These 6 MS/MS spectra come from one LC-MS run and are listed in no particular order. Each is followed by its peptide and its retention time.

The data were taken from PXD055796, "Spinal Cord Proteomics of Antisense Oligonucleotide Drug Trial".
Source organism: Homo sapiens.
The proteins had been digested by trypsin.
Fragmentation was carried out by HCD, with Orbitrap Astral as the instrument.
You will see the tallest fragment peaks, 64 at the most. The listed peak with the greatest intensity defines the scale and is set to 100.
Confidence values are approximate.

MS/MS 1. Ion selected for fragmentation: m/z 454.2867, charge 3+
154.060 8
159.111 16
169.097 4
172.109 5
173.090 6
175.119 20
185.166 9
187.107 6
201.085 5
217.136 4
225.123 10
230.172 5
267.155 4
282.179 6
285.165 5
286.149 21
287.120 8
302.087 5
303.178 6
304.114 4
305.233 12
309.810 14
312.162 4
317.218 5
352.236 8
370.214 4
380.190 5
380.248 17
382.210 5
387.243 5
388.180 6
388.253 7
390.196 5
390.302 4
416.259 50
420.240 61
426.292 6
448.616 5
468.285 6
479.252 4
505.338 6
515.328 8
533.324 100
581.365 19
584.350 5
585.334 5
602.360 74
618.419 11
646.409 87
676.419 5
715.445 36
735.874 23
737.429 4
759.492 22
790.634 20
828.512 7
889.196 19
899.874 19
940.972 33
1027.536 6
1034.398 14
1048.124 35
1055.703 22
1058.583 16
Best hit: (+304.21)-DLILSVLQR
Confidence: 99%
Close rivals: nothing close
Annotation: internal SV-CO = 159.111, internal SV-H2O = 169.097, y1 = 175.119, internal SV = 187.107, y2-H2O = 285.165, y2-NH3 = 286.149, y2 = 303.178, y3 = 416.259, b1 = 420.240, p-NH3(3+) = 448.616, y4 = 515.328, b2 = 533.324, y5-H2O = 584.350, y5-NH3 = 585.334, y5 = 602.360, a3 = 618.419, b3 = 646.409, y6 = 715.445, b4 = 759.492, b5-H2O = 828.512
Recorded at 12.6 min

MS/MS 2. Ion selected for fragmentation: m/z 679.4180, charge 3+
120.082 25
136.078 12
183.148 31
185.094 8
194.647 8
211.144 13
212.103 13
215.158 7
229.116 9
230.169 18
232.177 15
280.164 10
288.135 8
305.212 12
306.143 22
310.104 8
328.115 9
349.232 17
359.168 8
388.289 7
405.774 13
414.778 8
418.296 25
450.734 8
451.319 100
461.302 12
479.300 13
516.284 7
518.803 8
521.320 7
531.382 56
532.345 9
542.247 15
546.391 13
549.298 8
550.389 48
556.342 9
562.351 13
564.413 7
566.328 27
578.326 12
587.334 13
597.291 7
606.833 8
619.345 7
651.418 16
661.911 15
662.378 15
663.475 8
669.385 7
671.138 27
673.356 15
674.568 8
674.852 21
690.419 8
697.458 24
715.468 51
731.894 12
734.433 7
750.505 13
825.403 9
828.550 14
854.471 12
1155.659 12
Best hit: (+304.21)-ILPSLEDTLSLVK(+304.21)
Confidence: 99%
Close rivals: nothing close
Annotation: whole tag = 305.212, b1 = 418.296, y1 = 451.319, b2 = 531.382, internal PSLED = 542.247, y2 = 550.389, y3 = 663.475, b4-H2O = 697.458, b4 = 715.468, y4 = 750.505, b5 = 828.550, b8-H2O = 1155.659
Recorded at 15.5 min

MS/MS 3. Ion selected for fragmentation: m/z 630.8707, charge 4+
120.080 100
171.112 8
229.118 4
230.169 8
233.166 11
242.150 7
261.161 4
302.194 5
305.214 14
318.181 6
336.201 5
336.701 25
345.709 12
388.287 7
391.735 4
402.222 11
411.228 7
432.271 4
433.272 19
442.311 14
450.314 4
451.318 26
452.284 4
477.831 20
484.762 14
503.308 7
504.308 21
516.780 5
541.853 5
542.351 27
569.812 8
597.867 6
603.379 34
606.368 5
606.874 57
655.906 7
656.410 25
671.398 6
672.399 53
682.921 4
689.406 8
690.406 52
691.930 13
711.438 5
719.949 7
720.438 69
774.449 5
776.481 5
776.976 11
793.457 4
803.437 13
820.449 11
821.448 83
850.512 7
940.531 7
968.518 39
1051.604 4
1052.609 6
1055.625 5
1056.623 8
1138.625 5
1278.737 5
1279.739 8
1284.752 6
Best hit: (+304.21)-QAVSMFLGAVEEAK(+304.21)K(+304.21)
Confidence: 99%
Close rivals: nothing close
Annotation: immonium F = 120.080, internal AV = 171.112, internal VE = 229.118, internal FL-CO = 233.166, internal LGA = 242.150, internal FL = 261.161, whole tag = 305.214, internal FLG = 318.181, b1 = 433.272, y2(2+) = 442.311, y1 = 451.318, y3(2+) = 477.831, b2 = 504.308, y4(2+) = 542.351, y5-H2O(2+) = 597.867, b3 = 603.379, y5(2+) = 606.874, y6(2+) = 656.410, b4-H2O = 672.399, y7-H2O(2+) = 682.921, b4 = 690.406, y7(2+) = 691.930, y8-H2O(2+) = 711.438, y8(2+) = 720.438, y9(2+) = 776.976, a5 = 793.457, b5-H2O = 803.437, b5 = 821.448, y10(2+) = 850.512, b6 = 968.518, b8 = 1138.625
Recorded at 12.9 min

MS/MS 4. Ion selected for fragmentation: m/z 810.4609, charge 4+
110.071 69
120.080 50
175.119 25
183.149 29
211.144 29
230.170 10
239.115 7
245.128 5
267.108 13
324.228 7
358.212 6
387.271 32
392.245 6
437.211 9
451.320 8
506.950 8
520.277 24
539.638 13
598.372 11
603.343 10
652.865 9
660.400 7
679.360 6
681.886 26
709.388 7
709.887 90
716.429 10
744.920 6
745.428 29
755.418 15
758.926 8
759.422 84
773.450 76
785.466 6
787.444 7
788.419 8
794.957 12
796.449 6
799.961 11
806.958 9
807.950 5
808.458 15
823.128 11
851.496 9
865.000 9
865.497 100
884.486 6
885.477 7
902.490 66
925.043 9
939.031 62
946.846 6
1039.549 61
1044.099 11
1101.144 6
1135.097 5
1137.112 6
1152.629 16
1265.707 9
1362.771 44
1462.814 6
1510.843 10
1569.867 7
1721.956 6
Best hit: (+304.21)-SFQAERPALNVVIFPLLHEGLTDVIR
Confidence: 99%
Close rivals: nothing close
Annotation: immonium H = 110.071, immonium F = 120.080, y1 = 175.119, internal PL-CO = 183.149, internal PL = 211.144, internal FP = 245.128, internal HE = 267.108, internal PLL = 324.228, internal IFP = 358.212, y3 = 387.271, b1 = 392.245, internal LHEG = 437.211, y9(2+) = 520.277, y5 = 603.343, b9(2+) = 652.865, y12(2+) = 681.886, b10(2+) = 709.887, y6 = 716.429, y13(2+) = 755.418, b11(2+) = 759.422, y7 = 773.450, b13(2+) = 865.497, y8-H2O = 884.486, y8 = 902.490, b14(2+) = 939.031, y9 = 1039.549, b16(2+) = 1044.099, y10 = 1152.629, y11 = 1265.707, y12 = 1362.771
Recorded at 14.8 min

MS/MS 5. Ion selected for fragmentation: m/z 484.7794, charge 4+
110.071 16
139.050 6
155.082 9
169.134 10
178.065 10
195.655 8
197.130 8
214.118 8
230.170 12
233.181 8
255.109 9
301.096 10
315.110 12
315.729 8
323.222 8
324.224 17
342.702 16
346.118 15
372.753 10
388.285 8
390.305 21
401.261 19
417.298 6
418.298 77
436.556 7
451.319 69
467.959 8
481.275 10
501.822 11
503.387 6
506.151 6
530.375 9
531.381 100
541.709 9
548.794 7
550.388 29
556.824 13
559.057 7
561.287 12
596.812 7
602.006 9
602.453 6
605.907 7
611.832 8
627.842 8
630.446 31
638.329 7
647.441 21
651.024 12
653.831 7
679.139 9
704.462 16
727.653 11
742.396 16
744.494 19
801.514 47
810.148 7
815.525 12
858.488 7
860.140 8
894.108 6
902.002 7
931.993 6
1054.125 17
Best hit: (+304.21)-ILVNAC(+57.02)C(+57.02)PGPVK(+304.21)
Confidence: 99%
Close rivals: nothing close
Annotation: internal PG = 155.082, internal PV-CO = 169.134, internal PV = 197.130, internal VN = 214.118, internal C(+57.02)PG = 315.110, y3(2+) = 324.224, internal NAC(+57.02) = 346.118, a1 = 390.305, y5(2+) = 401.261, b1 = 418.298, y1 = 451.319, y6(2+) = 481.275, a2 = 503.387, internal NAC(+57.02)C(+57.02) = 506.151, b2 = 531.381, y2 = 550.388, y7(2+) = 561.287, y8(2+) = 596.812, a3 = 602.453, b3 = 630.446, y3 = 647.441, y9(2+) = 653.831, y4 = 704.462, b4 = 744.494, y5 = 801.514, b5 = 815.525
Recorded at 7.8 min

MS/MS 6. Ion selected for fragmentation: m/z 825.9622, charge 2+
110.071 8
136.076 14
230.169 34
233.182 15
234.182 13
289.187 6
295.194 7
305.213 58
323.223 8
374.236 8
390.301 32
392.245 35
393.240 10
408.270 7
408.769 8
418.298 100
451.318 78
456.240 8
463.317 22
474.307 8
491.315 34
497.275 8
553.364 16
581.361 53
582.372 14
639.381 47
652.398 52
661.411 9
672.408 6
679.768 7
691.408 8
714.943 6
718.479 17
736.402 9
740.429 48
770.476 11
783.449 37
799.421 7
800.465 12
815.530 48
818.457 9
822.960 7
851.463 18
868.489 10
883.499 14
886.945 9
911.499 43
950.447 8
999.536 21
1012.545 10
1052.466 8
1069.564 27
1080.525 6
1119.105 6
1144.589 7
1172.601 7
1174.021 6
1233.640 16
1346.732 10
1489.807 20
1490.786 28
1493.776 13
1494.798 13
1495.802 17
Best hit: (+304.21)-LYAMQTGMK(+304.21)
Confidence: 99%
Close rivals: nothing close
Annotation: immonium Y = 136.076, whole tag = 305.213, a1 = 390.301, b1 = 418.298, y1 = 451.318, a2 = 553.364, b2 = 581.361, y3 = 639.381, b3 = 652.398, y4 = 740.429, y5-NH3 = 851.463, y5 = 868.489, a5 = 883.499, b5 = 911.499, y6 = 999.536, b6 = 1012.545, b7 = 1069.564
Recorded at 7.1 min